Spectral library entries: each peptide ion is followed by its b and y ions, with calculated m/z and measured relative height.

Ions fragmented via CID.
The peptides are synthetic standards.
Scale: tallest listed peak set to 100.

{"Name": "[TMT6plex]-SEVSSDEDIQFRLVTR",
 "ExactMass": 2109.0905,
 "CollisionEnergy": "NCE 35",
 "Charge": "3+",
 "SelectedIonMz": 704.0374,
 "mz_values": [244.663, 276.167, 317.202, 375.235, 396.248, 446.245, 460.277, 488.319, 516.819, 545.313, 574.333, 632.345, 638.854, 644.420, 696.367, 719.377, 739.884, 783.400, 791.489, 811.897, 832.934, 834.404, 868.439, 897.455, 917.973, 963.447, 968.497, 1032.631, 1078.474, 1191.558],
 "intensity_values": [1, 3, 4, 3, 2, 14, 2, 9, 100, 15, 32, 8, 79, 1, 2, 3, 3, 8, 1, 7, 20, 55, 9, 7, 20, 12, 24, 2, 59, 4],
 "annotation": ["y4 2+", "y2", "b1", "y3", "y6 2+", "b2", "y7 2+", "y4", "y8 2+", "b3", "y9 2+", "b4", "y10 2+", "y5", "y11 2+", "b5", "y12 2+", "y13 2+", "y6", "b12 2+", "y14 2+", "b6", "b13 2+", "y15 2+", "b14 2+", "b7", "b15 2+", "y8", "b8", "b9"]}

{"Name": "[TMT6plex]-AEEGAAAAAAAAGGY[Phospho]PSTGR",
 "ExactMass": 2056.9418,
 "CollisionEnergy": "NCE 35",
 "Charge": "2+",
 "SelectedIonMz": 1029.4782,
 "mz_values": [301.207, 333.188, 420.220, 430.250, 517.273, 559.292, 615.269, 616.314, 686.306, 687.351, 758.388, 760.303, 817.324, 829.425, 874.345, 900.462, 945.383, 971.500, 1016.420, 1042.537, 1087.457, 1113.574, 1158.494, 1184.611, 1229.531, 1241.632, 1298.654, 1300.568, 1371.605, 1442.642, 1499.664, 1541.683, 1628.706, 1757.749, 1883.837],
 "intensity_values": [4, 2, 1, 17, 33, 25, 1, 19, 1, 39, 54, 6, 15, 66, 65, 67, 48, 100, 22, 45, 39, 52, 39, 44, 39, 11, 8, 30, 23, 7, 24, 34, 3, 3, 2],
 "annotation": ["b1", "y3", "y4", "b2", "y5", "b3", "y13 2+", "b4", "y15 2+", "b5", "b6", "y6", "y7", "b7", "y8", "b8", "y9", "b9", "y10", "b10", "y11", "b11", "y12", "b12", "y13", "b13", "b14", "y14", "y15", "y16", "y17", "b15", "y18", "y19", "b19"]}

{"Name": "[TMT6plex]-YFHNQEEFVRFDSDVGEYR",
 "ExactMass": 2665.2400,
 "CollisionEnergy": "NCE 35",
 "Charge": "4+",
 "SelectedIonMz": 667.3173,
 "mz_values": [262.627, 338.182, 339.184, 369.674, 393.234, 396.206, 413.190, 415.195, 448.218, 460.235, 467.225, 470.704, 497.241, 524.246, 527.267, 540.302, 544.238, 576.289, 583.269, 589.277, 614.632, 622.289, 623.315, 625.955, 643.642, 671.823, 677.361, 681.985, 709.656, 712.346, 715.008, 734.015, 738.342, 745.357, 758.679, 777.029, 790.396, 791.404, 809.878, 825.374, 831.383, 863.931, 874.400, 919.462, 921.444, 938.429, 940.401, 964.960, 995.451, 1022.474, 1048.505, 1063.980, 1072.008, 1087.469, 1100.518, 1165.040, 1177.548],
 "intensity_values": [1, 66, 38, 2, 16, 41, 2, 3, 3, 46, 4, 3, 3, 45, 19, 59, 8, 9, 6, 33, 46, 16, 79, 23, 18, 5, 51, 89, 15, 9, 17, 26, 11, 56, 6, 72, 5, 22, 81, 31, 10, 4, 100, 3, 23, 37, 6, 2, 34, 27, 1, 4, 4, 6, 17, 2, 4],
 "annotation": ["y4 2+", "y2", "b3 2+", "y6 2+", "b1", "b4 2+", "y7 2+", "y10 3+", "y11 3+", "b5 2+", "y3", "y8 2+", "y12 3+", "y4", "b10 3+", "b2", "y9 2+", "b11 3+", "y14 3+", "b7 2+", "b12 3+", "y10 2+", "y5", "y15 3+", "b13 3+", "y11 2+", "b3", "b14 3+", "y17 3+", "b9 2+", "b15 3+", "b16 3+", "y6", "y12 2+", "y18 3+", "b17 3+", "b10 2+", "b4", "y13 2+", "y7", "b18 3+", "b11 2+", "y14 2+", "b5", "b12 2+", "y15 2+", "y8", "b13 2+", "y16 2+", "b14 2+", "b6", "y17 2+", "b15 2+", "y9", "b16 2+", "b17 2+", "b7"]}